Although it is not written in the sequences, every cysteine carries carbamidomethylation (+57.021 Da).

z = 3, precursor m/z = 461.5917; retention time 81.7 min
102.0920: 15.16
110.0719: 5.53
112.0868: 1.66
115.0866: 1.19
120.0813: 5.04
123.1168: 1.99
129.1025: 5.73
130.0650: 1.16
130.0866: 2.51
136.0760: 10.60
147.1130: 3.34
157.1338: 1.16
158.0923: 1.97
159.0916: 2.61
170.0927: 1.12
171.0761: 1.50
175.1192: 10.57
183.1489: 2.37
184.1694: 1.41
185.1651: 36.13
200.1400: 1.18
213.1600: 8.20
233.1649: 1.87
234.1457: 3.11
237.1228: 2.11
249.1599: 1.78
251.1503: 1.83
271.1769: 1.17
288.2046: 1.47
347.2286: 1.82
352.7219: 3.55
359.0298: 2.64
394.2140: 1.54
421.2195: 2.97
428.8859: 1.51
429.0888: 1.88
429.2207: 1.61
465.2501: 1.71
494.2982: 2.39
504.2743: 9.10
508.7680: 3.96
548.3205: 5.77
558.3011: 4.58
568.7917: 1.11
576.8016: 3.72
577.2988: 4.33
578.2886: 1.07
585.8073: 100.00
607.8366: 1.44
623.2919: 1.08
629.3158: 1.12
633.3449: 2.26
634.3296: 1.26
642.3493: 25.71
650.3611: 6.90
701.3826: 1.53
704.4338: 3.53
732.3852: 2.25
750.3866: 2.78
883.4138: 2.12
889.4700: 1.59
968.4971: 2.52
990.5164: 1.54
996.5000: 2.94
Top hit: VIYTRW[+15.9949]PYLR
Confidence in the match: 75%
Explained peaks: 112.0868 imm(R-NH3) | 136.0760 imm(Y) | 158.0923 y(1)-NH3+ | 159.0916 imm(W) | 175.1192 y(1)+ | 185.1651 a(2)+ | 213.1600 b(2)+ | 271.1769 y(2)-NH3+ | 288.2046 y(2)+ | 421.2195 int YTR | 504.2743 y(7)++ | 548.3205 y(4)+ | 576.8016 y(8)-H2O++ | 577.2988 y(8)-NH3++ | 585.8073 y(8)++ | 623.2919 int YTRW[+15.9949] | 633.3449 y(9)-H2O++ | 642.3493 y(9)++ | 889.4700 y(6)-NH3+ | 990.5164 y(7)-NH3+

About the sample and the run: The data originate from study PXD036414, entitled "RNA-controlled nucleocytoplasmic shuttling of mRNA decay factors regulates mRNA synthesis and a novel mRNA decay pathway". The sample was taken from Saccharomyces cerevisiae. Conditions of this sample: treatment: anti-FLAG pull-down (bait Xrn1-FLAG); extract: SDS-PAGE in-gel tryptic digest. Proteolytic enzyme: trypsin. The measurements used Q Exactive as the mass spectrometer and HCD for fragmentation.